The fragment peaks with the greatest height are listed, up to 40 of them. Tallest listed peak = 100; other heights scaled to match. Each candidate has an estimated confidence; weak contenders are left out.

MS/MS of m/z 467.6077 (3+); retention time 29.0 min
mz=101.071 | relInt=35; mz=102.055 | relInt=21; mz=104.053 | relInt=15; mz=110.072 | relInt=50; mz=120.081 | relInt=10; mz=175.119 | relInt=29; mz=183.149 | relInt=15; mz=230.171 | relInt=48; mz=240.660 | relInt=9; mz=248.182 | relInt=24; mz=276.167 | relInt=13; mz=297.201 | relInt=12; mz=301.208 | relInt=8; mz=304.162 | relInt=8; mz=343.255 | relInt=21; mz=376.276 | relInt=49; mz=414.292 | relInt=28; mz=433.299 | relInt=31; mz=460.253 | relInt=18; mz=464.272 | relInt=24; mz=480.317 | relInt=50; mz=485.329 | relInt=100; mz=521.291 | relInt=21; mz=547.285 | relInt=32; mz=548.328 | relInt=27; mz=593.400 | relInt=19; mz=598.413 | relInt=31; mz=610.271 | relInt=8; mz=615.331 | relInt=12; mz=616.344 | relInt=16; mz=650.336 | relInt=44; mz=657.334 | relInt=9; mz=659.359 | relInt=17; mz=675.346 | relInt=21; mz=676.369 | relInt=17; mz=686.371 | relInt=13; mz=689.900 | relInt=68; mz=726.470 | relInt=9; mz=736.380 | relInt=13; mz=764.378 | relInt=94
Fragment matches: 175.119 is y1 +R | 304.162 is y2 +E | 460.253 is y4 +GV | 547.285 is y5 +S | 675.346 is y6 +Q | 343.255 is b1 +(+229.16)-L | 414.292 is b2 +A | 485.329 is b3 +A | 598.413 is b4 +I | 726.470 is b5 +Q | 657.334 is y6-H2O | 101.071 is immonium Q | 102.055 is immonium E | 230.171 is cleaved tag
Candidate sequences:
1. (+229.16)-LAAIQQSGVER | 0.99
Modifications: a TMT 6/10/11-plex tag on the N-terminus
Calculated monoisotopic mass: 1399.7986 Da
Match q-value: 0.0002
Order not fixed by the main ion series: G8-V9

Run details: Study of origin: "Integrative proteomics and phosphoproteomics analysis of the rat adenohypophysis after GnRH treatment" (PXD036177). Material from Rattus norvegicus was analysed. Experimental condition: material: adenohypophysis; multiplexed conditions: negative control and GnRH (gonadorelin) treated. Protein digestion was performed with trypsin. Tandem mass spectra were obtained on Q Exactive HF by means of HCD fragmentation.